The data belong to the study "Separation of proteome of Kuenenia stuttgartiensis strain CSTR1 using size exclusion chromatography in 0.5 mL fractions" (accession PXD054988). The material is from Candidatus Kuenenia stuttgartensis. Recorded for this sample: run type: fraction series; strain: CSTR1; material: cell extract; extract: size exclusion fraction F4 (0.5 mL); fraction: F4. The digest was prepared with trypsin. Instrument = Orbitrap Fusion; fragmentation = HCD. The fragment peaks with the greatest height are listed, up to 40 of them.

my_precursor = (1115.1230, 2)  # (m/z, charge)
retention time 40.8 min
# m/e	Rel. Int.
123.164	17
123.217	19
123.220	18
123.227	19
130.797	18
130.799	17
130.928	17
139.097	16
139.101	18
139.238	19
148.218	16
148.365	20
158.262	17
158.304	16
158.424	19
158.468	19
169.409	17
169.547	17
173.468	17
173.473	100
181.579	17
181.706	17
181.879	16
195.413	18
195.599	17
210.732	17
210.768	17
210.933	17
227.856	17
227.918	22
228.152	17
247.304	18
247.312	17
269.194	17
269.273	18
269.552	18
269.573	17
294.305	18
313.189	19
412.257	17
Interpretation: IAQVLDIVSGMTLLEASELVK (low)
Observed mass: 2228.231 Da
Assigned peaks:
  313.189 b(3)
  412.257 b(4)